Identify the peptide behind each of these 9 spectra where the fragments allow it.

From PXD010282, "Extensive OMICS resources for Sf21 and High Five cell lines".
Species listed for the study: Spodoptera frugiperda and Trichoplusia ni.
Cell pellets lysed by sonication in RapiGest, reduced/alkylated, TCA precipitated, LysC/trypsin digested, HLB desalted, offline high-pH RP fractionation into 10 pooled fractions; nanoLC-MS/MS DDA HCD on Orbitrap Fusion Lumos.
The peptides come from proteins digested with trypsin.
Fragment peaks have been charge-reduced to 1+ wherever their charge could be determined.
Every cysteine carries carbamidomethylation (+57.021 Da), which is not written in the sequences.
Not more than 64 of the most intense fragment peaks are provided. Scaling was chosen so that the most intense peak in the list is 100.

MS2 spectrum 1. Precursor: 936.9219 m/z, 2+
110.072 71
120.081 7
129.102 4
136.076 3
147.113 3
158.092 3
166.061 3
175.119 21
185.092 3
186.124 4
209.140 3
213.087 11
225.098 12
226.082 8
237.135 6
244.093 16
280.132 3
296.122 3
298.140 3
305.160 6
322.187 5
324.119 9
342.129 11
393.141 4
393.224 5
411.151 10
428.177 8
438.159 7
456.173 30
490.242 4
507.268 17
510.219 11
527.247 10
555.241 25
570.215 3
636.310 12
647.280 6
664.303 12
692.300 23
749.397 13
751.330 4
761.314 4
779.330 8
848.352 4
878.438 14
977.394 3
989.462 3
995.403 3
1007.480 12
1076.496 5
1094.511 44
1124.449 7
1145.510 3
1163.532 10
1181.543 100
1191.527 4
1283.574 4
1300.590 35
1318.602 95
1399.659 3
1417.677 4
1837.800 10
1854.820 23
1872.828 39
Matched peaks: immonium H at 110.072 | immonium F at 120.081 | y1-NH3 at 158.092 | y1 at 175.119 | a2 at 185.092 | internal-VH-CO at 209.140 | b2 at 213.087 | internal-HS at 225.098 | internal-EN-H2O at 226.082 | internal-VH at 237.135 | internal-EN at 244.093 | y2-NH3 at 305.160 | y2 at 322.187 | b3-H2O at 324.119 | b3 at 342.129 | y3 at 393.224 | a4 at 428.177 | b4-H2O at 438.159 | b4 at 456.173 | y4-NH3 at 490.242 | y4 at 507.268 | a5 at 527.247 | b5 at 555.241 | y5 at 636.310 | a6 at 664.303 | b6 at 692.300 | y6 at 749.397 | b7-H2O at 761.314 | b7 at 779.330 | b8-H2O at 848.352 | y7 at 878.438 | b9-H2O at 977.394 | y8-H2O at 989.462 | b9 at 995.403 | y8 at 1007.480 | y9-H2O at 1076.496 | y9 at 1094.511 | b10 at 1124.449 | y10-H2O at 1163.532 | y10 at 1181.543 | y11-H2O at 1300.590 | y11 at 1318.602 | y12-H2O at 1399.659 | y12 at 1417.677 | parent at 1872.828
First choice: ET[-18.0106]ENVHSSEEIENAFR
Match confidence: 75%
Could also be: ETE[-18.0106]NVHSSEEIENAFR 5%; E[-18.0106]TENVHSSEEIENAFR 5%
Too few site-determining ions to place the modification firmly.

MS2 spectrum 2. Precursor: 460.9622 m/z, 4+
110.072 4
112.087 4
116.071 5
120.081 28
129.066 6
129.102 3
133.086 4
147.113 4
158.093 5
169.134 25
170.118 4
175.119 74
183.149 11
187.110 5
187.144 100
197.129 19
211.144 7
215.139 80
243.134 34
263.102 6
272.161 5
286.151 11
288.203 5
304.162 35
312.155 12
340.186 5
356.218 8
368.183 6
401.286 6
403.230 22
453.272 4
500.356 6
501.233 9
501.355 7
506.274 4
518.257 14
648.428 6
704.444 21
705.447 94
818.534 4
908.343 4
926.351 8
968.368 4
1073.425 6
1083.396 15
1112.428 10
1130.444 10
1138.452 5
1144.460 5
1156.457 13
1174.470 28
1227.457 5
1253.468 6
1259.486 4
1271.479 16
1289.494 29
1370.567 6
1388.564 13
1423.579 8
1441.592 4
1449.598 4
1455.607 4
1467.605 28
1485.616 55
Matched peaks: immonium R-NH3 at 112.087 | immonium F at 120.081 | y1-NH3 at 158.093 | internal-PV-CO at 169.134 | y1 at 175.119 | internal-IP-CO at 183.149 | internal-PV at 197.129 | internal-IP at 211.144 | a2 at 215.139 | b2 at 243.134 | y2-H2O at 286.151 | y2 at 304.162 | internal-PVD at 312.155 | internal-EIP at 340.186 | b3 at 356.218 | y3 at 403.230 | b4 at 453.272 | y4-NH3 at 501.233 | y4 at 518.257 | y8-H2O at 908.343 | y8 at 926.351 | y9 at 1073.425 | y10-H2O at 1156.457 | y10 at 1174.470 | y11-H2O at 1271.479 | y11 at 1289.494 | y12 at 1388.564 | y13-H2O at 1467.605 | y13 at 1485.616
First choice: LEIPVDTFPSGEDVER plus a calcium ion in place of two protons (+37.947 Da), site not determined
Match confidence: 90%
Could also be: -

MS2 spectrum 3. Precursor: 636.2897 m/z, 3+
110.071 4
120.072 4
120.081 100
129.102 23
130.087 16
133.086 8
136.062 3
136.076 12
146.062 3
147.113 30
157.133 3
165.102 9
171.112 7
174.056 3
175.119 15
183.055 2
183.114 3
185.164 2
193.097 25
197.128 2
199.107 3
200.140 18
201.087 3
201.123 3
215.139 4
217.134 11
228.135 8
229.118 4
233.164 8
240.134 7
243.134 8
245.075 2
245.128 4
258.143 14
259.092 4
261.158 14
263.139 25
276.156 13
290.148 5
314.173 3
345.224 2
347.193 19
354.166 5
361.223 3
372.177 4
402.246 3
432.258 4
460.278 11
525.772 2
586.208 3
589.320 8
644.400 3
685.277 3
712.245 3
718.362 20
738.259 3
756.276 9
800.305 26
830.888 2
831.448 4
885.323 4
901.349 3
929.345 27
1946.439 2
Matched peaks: immonium F at 120.081 | y1-H2O at 129.102 | y1-NH3 at 130.087 | y1 at 147.113 | internal-PT-CO at 171.112 | internal-PT at 199.107 | internal-AE at 201.087 | internal-LE-CO at 215.139 | a2 at 217.134 | internal-FL-CO at 233.164 | internal-LE at 243.134 | internal-DE at 245.075 | b2 at 245.128 | y2-H2O at 258.143 | internal-EE at 259.092 | internal-FL at 261.158 | y2 at 276.156 | internal-ELA at 314.173 | y3 at 347.193 | internal-LEE-H2O at 354.166 | internal-LEE at 372.177 | y4 at 460.278 | b5 at 586.208 | y5 at 589.320 | b6 at 685.277 | y6 at 718.362 | b7 at 800.305 | y7 at 831.448 | a8 at 901.349 | b8 at 929.345
First choice: FPTTDVDEFLEELAEK with an aluminium ion in place of three protons (+23.958 Da); the site is not settled
Match confidence: 90%
Could also be: -

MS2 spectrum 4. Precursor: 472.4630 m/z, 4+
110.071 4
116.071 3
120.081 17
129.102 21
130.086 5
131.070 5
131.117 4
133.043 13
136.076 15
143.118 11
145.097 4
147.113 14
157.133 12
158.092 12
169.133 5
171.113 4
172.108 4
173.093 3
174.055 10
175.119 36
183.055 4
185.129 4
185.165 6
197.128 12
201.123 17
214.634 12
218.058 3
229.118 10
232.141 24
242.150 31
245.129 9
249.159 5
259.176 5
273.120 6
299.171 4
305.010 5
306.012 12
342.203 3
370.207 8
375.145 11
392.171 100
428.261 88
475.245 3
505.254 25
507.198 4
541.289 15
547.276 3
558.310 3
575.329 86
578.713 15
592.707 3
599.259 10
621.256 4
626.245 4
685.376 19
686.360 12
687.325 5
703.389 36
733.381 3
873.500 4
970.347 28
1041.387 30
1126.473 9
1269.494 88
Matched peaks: immonium C(cam) at 133.043 | y1-NH3 at 158.092 | y1 at 175.119 | a2 at 201.123 | b2 at 229.118 | y2 at 232.141 | b3 at 342.203 | y3-NH3 at 375.145 | y3 at 392.171 | y4 at 505.254 | b9 at 970.347 | b10 at 1041.387 | b12 at 1269.494
First choice: LDLMDAGTDAIDILCGR and a calcium ion in place of two protons (+37.947 Da), position not fixed by the fragments
Match confidence: 90%
Could also be: -

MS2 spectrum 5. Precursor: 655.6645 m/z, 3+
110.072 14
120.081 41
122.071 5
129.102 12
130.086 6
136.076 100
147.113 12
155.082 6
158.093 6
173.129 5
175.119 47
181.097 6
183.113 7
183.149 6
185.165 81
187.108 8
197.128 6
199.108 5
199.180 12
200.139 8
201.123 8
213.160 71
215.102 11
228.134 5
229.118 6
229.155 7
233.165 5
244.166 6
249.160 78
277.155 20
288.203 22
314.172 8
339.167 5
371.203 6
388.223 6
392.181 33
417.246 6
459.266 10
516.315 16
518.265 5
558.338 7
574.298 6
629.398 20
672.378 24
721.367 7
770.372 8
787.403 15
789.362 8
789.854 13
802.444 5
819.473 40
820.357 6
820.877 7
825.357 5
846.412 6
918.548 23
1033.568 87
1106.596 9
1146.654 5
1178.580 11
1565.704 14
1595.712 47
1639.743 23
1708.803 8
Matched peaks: y1-NH3 at 158.093 | y1 at 175.119 | a2 at 185.165 | b2 at 213.160 | y3-NH3 at 371.203 | y4 at 459.266 | y5 at 558.338 | y6 at 672.378 | y7 at 825.357 | y15 at 1639.743
First choice: VLLPTVLSMADDNVANVR plus a calcium ion in place of two protons (+37.947 Da), site not determined
Match confidence: 40%
Could also be: -

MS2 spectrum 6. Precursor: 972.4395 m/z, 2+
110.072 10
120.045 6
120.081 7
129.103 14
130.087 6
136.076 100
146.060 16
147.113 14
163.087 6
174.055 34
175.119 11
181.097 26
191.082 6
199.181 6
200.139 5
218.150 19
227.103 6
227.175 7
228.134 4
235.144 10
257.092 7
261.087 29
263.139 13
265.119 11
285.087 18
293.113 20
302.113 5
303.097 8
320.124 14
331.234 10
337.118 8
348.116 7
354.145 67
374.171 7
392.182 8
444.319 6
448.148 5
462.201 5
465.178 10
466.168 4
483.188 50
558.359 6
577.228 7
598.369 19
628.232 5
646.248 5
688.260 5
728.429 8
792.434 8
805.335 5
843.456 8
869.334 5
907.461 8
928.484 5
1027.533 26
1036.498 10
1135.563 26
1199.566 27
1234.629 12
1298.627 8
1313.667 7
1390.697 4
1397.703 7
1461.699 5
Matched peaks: y1-H2O at 129.103 | y1-NH3 at 130.087 | immonium Y at 136.076 | y1 at 147.113 | internal-LI-CO at 199.181 | y2-H2O at 200.139 | y2 at 218.150 | internal-LI at 227.175 | internal-NL at 228.134 | internal-YV-CO at 235.144 | internal-YV at 263.139 | internal-EY-CO at 265.119 | internal-EY at 293.113 | internal-W[+3.9949]E-H2O at 302.113 | internal-W[+3.9949]E at 320.124 | y3 at 331.234 | b2 at 354.145 | internal-EYV-H2O at 374.171 | internal-EYV at 392.182 | y4 at 444.319 | internal-SM[+15.9949]NL at 462.201 | b3-H2O at 465.178 | b3 at 483.188 | y5 at 558.359 | b4 at 646.248 | y7-CH4SO at 728.429 | y7 at 792.434 | y8-CH4SO at 843.456 | y8 at 907.461 | y9 at 1036.498 | y10-CH4SO at 1135.563 | y10 at 1199.566 | y11-CH4SO at 1234.629 | y11 at 1298.627 | y12-CH4SO at 1397.703 | y12 at 1461.699
First choice: YW[+3.9949]EYVYEDSM[+15.9949]NLIAK
Match confidence: 85%
Could also be: -
Molecular formula: C89H126N18O29S; Bonds covered: 12 of 14

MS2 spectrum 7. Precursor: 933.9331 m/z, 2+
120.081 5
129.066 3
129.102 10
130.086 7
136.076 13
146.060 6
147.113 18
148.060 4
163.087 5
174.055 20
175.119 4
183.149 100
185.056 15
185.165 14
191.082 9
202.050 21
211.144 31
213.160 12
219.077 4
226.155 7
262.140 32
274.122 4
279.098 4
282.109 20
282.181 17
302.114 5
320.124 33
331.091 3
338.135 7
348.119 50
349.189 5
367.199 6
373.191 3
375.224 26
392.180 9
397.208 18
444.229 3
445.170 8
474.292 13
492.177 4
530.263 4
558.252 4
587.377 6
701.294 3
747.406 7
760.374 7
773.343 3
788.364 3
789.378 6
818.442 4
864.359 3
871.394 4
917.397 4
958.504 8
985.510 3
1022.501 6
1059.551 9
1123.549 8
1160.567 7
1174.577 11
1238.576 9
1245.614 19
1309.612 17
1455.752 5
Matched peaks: y1-H2O at 129.102 | y1-NH3 at 130.086 | y1 at 147.113 | a1 at 191.082 | y2 at 262.140 | internal-PIA at 282.181 | a2 at 320.124 | b2 at 348.119 | internal-CLV at 373.191 | y3 at 375.224 | internal-PIAD at 397.208 | internal-ACLV at 444.229 | b3 at 445.170 | y4 at 474.292 | a4 at 530.263 | b4 at 558.252 | y5 at 587.377 | y6 at 747.406 | y14^2 at 760.374 | y7 at 818.442 | y9-CH4SO at 958.504 | y9 at 1022.501 | y10-CH4SO at 1059.551 | y10 at 1123.549 | y11-CH4SO at 1174.577 | y11 at 1238.576 | y12-CH4SO at 1245.614 | y12 at 1309.612 | y14-CH4SO at 1455.752
First choice: W[+31.9898]EPIADTGM[+15.9949]ACLVIDK
Match confidence: 90%
Could also be: -
Molecular formula: C80H127N19O28S2; Bonds covered: 13 of 15

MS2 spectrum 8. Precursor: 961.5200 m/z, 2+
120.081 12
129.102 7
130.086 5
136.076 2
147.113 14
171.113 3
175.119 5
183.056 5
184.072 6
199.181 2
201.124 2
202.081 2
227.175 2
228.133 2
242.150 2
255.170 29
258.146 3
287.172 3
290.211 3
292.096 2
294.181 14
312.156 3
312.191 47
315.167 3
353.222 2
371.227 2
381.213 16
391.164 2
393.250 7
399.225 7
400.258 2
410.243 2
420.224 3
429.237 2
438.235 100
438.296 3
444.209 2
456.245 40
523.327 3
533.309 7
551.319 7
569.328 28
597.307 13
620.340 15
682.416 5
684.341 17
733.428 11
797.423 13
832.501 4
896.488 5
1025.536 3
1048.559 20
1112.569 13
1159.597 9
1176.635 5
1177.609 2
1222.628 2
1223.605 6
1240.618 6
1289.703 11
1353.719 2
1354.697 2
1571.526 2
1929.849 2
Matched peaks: immonium F at 120.081 | y1-H2O at 129.102 | y1-NH3 at 130.086 | y1 at 147.113 | internal-LG at 171.113 | internal-GSG-H2O at 184.072 | internal-LS at 201.124 | internal-GSG at 202.081 | a2 at 227.175 | internal-LQ at 242.150 | b2 at 255.170 | internal-LGS at 258.146 | internal-SGM[+15.9949] at 292.096 | y2 at 294.181 | b3 at 312.191 | internal-LGSG at 315.167 | a4 at 371.227 | b4-H2O at 381.213 | internal-SGM[+15.9949]V at 391.164 | y3 at 393.250 | b4 at 399.225 | internal-SEVL at 429.237 | b5-H2O at 438.235 | internal-QSEV at 444.209 | b5 at 456.245 | y5-CH4SO at 533.309 | b6-H2O at 551.319 | b6 at 569.328 | y5 at 597.307 | y6-CH4SO at 620.340 | b7 at 682.416 | y6 at 684.341 | y7-CH4SO at 733.428 | y7 at 797.423 | y8 at 896.488 | y9 at 1025.536 | y10 at 1112.569 | y11-H2O at 1222.628 | y11-NH3 at 1223.605 | y11 at 1240.618 | y12-CH4SO at 1289.703 | y12 at 1353.719
First choice: [+27.9949]-ILGSGLLQSEVLSGM[+15.9949]VFK
Match confidence: 90%
Could also be: -
Molecular formula: C86H144N20O27S; Bonds covered: 15 of 17

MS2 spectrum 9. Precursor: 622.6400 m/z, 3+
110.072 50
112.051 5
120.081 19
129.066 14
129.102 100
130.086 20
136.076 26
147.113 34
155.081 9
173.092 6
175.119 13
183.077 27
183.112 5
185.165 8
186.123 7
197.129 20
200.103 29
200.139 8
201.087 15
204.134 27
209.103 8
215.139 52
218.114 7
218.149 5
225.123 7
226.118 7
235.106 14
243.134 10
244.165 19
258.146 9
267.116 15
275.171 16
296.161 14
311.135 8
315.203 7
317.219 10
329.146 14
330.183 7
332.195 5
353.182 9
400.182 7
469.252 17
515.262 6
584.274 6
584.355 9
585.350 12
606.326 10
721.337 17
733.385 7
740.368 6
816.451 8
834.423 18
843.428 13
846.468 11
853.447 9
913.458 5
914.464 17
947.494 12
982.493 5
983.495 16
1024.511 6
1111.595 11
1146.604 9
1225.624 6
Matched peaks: immonium H at 110.072 | y1-H2O at 129.102 | y1-NH3 at 130.086 | y1 at 147.113 | internal-AGA at 200.103 | y2-H2O at 200.139 | a2 at 215.139 | y2 at 218.149 | b2-H2O at 225.123 | b2 at 243.134 | b3-H2O at 296.161 | internal-AGAE at 329.146 | y3 at 332.195 | b4-H2O at 353.182 | y4 at 469.252 | y5 at 584.274 | y6 at 721.337 | y7 at 834.423 | y8 at 947.494 | y10 at 1146.604
First choice: ELAGAEM[+15.9949]AQIIHDHNAK at M+2
Match confidence: 99%
Could also be: -
Molecular formula: C78H126N24O27S; Bonds covered: 10 of 16